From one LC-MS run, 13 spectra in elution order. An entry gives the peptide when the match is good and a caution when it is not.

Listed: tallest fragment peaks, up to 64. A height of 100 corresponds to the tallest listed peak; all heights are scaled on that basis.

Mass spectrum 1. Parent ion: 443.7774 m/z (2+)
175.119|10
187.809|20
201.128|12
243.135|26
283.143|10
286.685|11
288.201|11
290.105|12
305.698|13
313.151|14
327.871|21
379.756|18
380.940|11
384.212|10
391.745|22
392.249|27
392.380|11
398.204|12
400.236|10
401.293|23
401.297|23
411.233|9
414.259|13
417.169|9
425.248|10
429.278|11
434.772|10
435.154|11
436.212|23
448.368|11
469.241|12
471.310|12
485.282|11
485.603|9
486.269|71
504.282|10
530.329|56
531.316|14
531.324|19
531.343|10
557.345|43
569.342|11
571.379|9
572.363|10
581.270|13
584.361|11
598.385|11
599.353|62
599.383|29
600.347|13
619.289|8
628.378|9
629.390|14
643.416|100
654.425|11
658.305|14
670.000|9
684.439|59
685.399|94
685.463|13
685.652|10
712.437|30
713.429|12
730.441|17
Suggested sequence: RLSELLR
Match probability: 50%
Alternative assignments: SRIEILR (10%); something unlisted (40%)
More than one sequence is compatible with the scan.
Identified fragments, taking the likeliest candidate: y1 at 175.119, y2 at 288.201, y3 at 401.293, p-H2O(2+) at 434.772, b4-NH3 at 469.241, b4 at 486.269, y4 at 530.329, b5 at 599.353, a6 at 684.439, b6 at 712.437, y6-NH3 at 713.429, y6 at 730.441

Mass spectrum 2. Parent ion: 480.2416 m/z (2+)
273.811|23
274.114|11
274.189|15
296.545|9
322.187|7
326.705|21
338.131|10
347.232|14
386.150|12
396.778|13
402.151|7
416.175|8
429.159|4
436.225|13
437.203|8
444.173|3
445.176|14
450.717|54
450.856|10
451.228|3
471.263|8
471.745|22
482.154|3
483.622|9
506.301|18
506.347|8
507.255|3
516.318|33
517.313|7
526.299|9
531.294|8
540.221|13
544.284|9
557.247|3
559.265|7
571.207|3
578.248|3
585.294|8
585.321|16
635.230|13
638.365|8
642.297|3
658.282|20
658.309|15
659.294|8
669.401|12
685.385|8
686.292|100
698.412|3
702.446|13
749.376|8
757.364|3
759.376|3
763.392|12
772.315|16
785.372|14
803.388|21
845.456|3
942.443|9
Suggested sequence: not identified

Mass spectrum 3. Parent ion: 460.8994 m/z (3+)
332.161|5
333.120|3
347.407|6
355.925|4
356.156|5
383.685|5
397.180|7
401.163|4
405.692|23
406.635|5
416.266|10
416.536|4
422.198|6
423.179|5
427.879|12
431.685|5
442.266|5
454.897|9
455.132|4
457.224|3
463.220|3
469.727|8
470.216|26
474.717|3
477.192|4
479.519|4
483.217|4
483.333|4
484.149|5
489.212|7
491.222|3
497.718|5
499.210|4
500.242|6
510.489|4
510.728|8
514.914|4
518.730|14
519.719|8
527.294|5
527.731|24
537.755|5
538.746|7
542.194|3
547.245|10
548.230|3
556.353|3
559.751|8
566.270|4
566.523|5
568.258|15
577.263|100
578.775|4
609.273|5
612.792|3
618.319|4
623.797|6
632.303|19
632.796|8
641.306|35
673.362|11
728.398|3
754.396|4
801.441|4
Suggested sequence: VKVDEVGAEALGR plus a calcium ion in place of two protons (+37.947 Da), site not determined
Match probability: 85%
Alternative assignments: something unlisted (15%)
Identified fragments: y4 at 416.266, y12(3+) at 427.879, b4 at 442.266, p-H2O(3+) at 454.897, y9(2+) at 470.216, b9(2+) at 483.217, b10(2+) at 518.730, y5-H2O at 527.294, y10(2+) at 527.731, b11-H2O(2+) at 566.270, y11-H2O(2+) at 568.258, y11(2+) at 577.263, y12-H2O(2+) at 632.303, y12-NH3(2+) at 632.796, y12(2+) at 641.306, y7 at 673.362

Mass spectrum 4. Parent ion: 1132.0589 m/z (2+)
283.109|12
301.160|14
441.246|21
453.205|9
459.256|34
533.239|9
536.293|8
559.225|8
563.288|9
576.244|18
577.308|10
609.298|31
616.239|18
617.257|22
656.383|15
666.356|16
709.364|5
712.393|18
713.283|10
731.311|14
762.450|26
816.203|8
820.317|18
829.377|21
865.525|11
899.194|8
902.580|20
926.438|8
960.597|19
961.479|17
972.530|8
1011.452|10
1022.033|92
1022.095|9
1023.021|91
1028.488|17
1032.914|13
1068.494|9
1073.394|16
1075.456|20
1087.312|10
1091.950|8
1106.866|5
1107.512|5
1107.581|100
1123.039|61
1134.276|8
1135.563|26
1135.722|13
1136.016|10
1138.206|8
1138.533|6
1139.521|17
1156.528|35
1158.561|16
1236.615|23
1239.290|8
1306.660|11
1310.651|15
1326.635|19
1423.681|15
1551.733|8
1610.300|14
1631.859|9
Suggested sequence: GYP[+15.9949]GNAGPVGAAGAP[+15.9949]GPQGPVGPTGK
Match probability: 35%
Alternative assignments: something unlisted (65%)
Identified fragments: y5-H2O at 441.246, y5 at 459.256, b6-NH3 at 559.225, b6 at 576.244, b7-NH3 at 616.239, y17-NH3(2+) at 709.364, y8 at 712.393, b8-NH3 at 713.283, b9 at 829.377, b12-NH3 at 1011.452, y24(2+) at 1022.033, b12 at 1028.488, b13-NH3 at 1068.494, y12 at 1107.581, p-H2O(2+) at 1123.039, b14-H2O at 1138.533, b14-NH3 at 1139.521, b14 at 1156.528, y15 at 1306.660, b17 at 1423.681, b18 at 1551.733

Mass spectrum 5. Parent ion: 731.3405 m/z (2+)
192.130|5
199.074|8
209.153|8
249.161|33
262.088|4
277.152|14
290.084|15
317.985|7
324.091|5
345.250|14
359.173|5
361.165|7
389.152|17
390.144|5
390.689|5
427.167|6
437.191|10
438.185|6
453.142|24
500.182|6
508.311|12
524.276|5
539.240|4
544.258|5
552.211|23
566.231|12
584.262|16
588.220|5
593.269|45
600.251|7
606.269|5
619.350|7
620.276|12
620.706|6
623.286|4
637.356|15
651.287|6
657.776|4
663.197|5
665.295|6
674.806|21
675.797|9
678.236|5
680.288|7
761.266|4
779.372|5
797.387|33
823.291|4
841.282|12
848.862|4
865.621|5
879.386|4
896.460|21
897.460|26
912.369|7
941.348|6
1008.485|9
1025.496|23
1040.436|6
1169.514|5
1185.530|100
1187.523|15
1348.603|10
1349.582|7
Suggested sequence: IYC[+57.0215]EVC[+57.0215]EYVVK
Match probability: 99%
Alternative assignments: none
Identified fragments: a2 at 249.161, int(C[+57.0215]E-CO) at 262.088, b2 at 277.152, int(C[+57.0215]E) at 290.084, y3 at 345.250, int(C[+57.0215]EV) at 389.152, y6-NH3(2+) at 390.689, b3 at 437.191, int(YC[+57.0215]E) at 453.142, y4 at 508.311, int(YC[+57.0215]EV) at 552.211, b4 at 566.231, y9-H2O(2+) at 584.262, y9(2+) at 593.269, y5-H2O at 619.350, y5 at 637.356, b5 at 665.295, y10(2+) at 674.806, y6-H2O at 779.372, y6 at 797.387, y7 at 896.460, y8-NH3 at 1008.485, y8 at 1025.496, y9 at 1185.530, y10 at 1348.603

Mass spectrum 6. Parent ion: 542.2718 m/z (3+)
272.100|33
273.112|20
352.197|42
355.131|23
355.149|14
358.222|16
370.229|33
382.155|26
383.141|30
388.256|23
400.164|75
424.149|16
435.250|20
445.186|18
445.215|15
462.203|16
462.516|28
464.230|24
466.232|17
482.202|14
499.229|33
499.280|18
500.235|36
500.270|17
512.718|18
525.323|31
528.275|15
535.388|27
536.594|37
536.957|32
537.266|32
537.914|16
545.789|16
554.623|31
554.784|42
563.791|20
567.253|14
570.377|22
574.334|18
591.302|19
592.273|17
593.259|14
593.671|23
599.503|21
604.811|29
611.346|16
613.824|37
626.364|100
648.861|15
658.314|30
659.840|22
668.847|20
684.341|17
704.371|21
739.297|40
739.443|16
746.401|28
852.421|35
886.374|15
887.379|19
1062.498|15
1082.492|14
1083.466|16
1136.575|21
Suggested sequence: C[+57.0215]KQ[-17.0265]VEEELTHLQK
Match probability: 75%
Alternative assignments: something unlisted (25%)
Identified fragments: int(LTH) at 352.197, y6(2+) at 370.229, b3-H2O at 382.155, b3-NH3 at 383.141, y3 at 388.256, b3 at 400.164, b4-NH3 at 482.202, b4 at 499.229, b8(2+) at 500.235, y4 at 525.323, p-NH3(3+) at 536.594, y9-H2O(2+) at 554.784, y9(2+) at 563.791, y10-NH3(2+) at 604.811, y5 at 626.364, y11-H2O(2+) at 659.840, y11(2+) at 668.847, b6-H2O at 739.297, y6 at 739.443, b7 at 886.374, b9-H2O at 1082.492, b9-NH3 at 1083.466

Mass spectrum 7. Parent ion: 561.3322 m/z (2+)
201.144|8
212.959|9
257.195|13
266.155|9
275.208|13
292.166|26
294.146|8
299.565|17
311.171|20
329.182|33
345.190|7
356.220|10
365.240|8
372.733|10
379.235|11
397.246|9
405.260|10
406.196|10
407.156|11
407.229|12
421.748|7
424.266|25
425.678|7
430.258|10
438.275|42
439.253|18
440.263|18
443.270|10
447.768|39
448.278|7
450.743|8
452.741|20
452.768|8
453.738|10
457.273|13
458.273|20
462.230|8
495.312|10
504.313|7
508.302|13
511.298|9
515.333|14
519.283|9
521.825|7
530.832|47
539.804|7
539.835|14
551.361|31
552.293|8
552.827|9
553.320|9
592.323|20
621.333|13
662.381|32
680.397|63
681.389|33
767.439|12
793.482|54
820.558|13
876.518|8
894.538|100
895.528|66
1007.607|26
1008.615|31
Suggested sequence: [+43.0058]-ALTLEIYKK
Match probability: 90%
Alternative assignments: none
Identified fragments: y2 at 275.208, int(YK) at 292.166, b3-H2O at 311.171, b3 at 329.182, int(LEI) at 356.220, y6(2+) at 397.246, int(EIY) at 406.196, y3 at 438.275, y7-NH3(2+) at 439.253, y7(2+) at 447.768, y8-H2O(2+) at 495.312, y8(2+) at 504.313, int(LEIY) at 519.283, y4 at 551.361, p-NH3(2+) at 552.827, y5-H2O at 662.381, y5 at 680.397, y6 at 793.482, y7-H2O at 876.518, y7 at 894.538, y8 at 1007.607, y8+i at 1008.615

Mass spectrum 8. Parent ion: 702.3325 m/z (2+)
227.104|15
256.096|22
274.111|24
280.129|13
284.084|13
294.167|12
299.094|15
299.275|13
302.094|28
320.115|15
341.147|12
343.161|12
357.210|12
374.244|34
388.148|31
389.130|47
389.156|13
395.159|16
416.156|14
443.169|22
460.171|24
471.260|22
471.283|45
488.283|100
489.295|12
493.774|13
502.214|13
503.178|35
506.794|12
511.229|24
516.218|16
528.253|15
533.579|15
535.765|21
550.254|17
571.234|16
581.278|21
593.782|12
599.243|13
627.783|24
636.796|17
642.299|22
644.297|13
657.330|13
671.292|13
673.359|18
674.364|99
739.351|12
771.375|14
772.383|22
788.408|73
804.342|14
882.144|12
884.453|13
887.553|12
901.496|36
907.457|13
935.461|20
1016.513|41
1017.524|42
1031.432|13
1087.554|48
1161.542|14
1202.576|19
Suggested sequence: [+43.0058]-ASDADLNWNNLK
Match probability: 85%
Alternative assignments: something unlisted (15%)
Identified fragments: b3-H2O at 299.094, int(DLN) at 343.161, y3-NH3 at 357.210, y3 at 374.244, b4 at 388.148, int(SDAD) at 389.130, y4-NH3 at 471.260, y4 at 488.283, b5 at 503.178, y9-NH3(2+) at 535.765, y11-NH3(2+) at 636.796, y5-NH3 at 657.330, y5 at 674.364, y6-NH3 at 771.375, y6 at 788.408, y7-NH3 at 884.453, y7 at 901.496, y8 at 1016.513, y8+i at 1017.524, y9 at 1087.554, y10 at 1202.576

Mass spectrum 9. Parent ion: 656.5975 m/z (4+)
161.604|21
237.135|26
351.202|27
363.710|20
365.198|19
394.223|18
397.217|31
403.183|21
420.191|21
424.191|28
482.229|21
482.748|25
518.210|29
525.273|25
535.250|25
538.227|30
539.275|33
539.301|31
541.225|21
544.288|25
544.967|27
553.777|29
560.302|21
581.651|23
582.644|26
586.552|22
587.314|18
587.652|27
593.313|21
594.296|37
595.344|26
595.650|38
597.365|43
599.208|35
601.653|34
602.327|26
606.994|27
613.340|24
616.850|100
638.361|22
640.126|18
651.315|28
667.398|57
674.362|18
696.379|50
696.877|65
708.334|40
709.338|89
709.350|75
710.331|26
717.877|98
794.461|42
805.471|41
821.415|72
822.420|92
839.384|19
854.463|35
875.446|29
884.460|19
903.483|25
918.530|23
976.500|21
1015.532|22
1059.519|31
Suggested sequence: AVGHLDDLPGTLSDLSDLHAHK[+43.0058]LR
Match probability: 35%
Alternative assignments: something unlisted (65%)
Identified fragments: b4 at 365.198, y6-NH3(2+) at 394.223, int(SDLS) at 403.183, y9(2+) at 560.302, b6 at 593.313, y16(3+) at 601.653, y10(2+) at 616.850, y5 at 667.398, y11(2+) at 674.362, b7 at 708.334, y12-NH3(2+) at 709.350, y12(2+) at 717.877, b8 at 821.415, y8-NH3 at 1015.532

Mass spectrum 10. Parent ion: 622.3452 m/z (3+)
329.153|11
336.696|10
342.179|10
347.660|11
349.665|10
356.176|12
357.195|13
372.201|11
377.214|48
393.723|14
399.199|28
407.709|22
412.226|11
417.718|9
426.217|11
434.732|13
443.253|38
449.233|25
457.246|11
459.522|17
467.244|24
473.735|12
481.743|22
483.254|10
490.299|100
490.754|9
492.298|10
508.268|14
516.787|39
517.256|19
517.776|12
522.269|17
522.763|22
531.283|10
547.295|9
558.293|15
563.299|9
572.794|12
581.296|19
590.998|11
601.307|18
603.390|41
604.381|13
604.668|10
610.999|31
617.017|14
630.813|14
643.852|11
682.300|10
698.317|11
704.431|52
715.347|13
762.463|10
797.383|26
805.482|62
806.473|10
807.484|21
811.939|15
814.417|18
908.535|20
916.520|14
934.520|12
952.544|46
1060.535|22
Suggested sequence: [+43.0058]-RKGTDVNVFTTILTTR
Match probability: 50%
Alternative assignments: RK[+43.0058]GTDVNVFTTILTTR (15%); something unlisted (35%)
The fragments leave the site open.
Identified fragments, taking the likeliest candidate: b6-NH3(2+) at 342.179, y3 at 377.214, b7-NH3(2+) at 399.199, b7(2+) at 407.709, b8(2+) at 457.246, y4 at 490.299, b9-NH3(2+) at 522.269, b10-NH3(2+) at 572.794, b10(2+) at 581.296, b5 at 601.307, y5 at 603.390, y6 at 704.431, b7-NH3 at 797.383, y7 at 805.482, b7 at 814.417, y8 at 952.544

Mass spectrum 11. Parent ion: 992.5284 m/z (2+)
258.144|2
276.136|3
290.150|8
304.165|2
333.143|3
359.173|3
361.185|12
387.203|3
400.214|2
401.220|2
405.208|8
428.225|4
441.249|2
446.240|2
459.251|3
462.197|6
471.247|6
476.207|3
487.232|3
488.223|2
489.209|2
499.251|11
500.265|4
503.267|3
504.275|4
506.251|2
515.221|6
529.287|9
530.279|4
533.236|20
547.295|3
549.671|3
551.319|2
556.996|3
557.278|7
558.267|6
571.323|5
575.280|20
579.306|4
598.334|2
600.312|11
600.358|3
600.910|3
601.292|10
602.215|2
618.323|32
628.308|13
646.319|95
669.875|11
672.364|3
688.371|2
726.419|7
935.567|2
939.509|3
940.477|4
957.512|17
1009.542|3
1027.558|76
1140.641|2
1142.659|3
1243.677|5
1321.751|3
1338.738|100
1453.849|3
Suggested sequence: FAAAN[+0.9840]GIPTIPGQQLVTER
Match probability: 99%
Alternative assignments: none
Identified fragments: b3 at 290.150, y2 at 304.165, b4 at 361.185, y3-H2O at 387.203, y3 at 405.208, b5 at 476.207, y4 at 504.275, b6-H2O at 515.221, b6 at 533.236, a7 at 618.323, b7-H2O at 628.308, b7 at 646.319, y12(2+) at 669.875, y13(2+) at 726.419, b10-H2O at 939.509, b10-NH3 at 940.477, b10 at 957.512, y9-H2O at 1009.542, y9 at 1027.558, y10 at 1140.641, y12 at 1338.738

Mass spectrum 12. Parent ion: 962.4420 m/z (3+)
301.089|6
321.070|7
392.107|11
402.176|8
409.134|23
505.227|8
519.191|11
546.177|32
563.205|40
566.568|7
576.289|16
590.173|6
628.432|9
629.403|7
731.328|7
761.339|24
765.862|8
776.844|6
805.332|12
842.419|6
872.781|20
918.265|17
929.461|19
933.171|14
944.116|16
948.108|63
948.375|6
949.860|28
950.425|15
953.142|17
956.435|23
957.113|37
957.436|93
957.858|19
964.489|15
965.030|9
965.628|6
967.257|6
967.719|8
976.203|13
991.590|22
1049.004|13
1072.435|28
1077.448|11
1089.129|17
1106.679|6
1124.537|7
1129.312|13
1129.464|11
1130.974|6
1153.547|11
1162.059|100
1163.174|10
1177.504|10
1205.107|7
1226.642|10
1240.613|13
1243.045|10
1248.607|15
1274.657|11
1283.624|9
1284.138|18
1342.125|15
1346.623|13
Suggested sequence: C[+57.0215]C[+57.0215]AK[+43.0058]PESERMPC[+57.0215]TEDYLSLILNR
Match probability: 40%
Alternative assignments: something unlisted (60%)
Identified fragments: b2 at 321.070, b3 at 392.107, b4-NH3 at 546.177, b4 at 563.205, p-H2O(3+) at 956.435, y8 at 991.590, y17(2+) at 1049.004, b18(2+) at 1129.464, y19-NH3(2+) at 1153.547, y19(2+) at 1162.059, b19-NH3(2+) at 1177.504

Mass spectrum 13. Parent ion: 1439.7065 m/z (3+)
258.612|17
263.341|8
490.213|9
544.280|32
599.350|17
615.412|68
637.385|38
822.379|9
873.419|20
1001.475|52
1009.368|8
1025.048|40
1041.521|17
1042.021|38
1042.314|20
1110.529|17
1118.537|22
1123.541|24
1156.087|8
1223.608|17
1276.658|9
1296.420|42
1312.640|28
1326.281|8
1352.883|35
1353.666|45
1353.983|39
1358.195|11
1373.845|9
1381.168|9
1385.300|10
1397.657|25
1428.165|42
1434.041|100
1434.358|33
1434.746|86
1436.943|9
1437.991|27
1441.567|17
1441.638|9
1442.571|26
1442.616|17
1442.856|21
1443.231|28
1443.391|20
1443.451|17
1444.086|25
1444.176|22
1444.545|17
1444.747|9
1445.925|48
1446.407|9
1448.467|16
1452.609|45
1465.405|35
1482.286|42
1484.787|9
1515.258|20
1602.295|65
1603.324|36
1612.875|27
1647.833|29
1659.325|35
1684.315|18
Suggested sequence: FLGPEIFFHPEFANPDFTQPISEVVDEVIQNC[+57.0215]PIDVR isolated at M+1
Match probability: 30%
Alternative assignments: FLGPEIFFHPEFAN[+0.9840]PDFTQPISEVVDEVIQNC[+57.0215]PIDVR (25%); something unlisted (45%)
Identified fragments, taking the likeliest candidate: b5 at 544.280, y5 at 599.350, y7 at 873.419, y8 at 1001.475, y18(2+) at 1041.521, y18(2+)+i at 1042.021, y20(2+) at 1156.087

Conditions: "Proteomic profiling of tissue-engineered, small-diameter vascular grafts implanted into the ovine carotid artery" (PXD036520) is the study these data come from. The sample derives from Ovis aries. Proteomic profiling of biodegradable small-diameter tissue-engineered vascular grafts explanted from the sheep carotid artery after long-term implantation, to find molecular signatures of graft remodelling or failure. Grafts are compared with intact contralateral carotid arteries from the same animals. Tissue homogenised in T-PER with protease inhibitors, acetone precipitation, urea, DTT/iodoacetamide, trypsin digestion, stage-tip desalting; label-free shotgun UHPLC-MS/MS on timsTOF Pro. Digestion of the proteins employed trypsin. For these measurements the instrument was timsTOF Pro.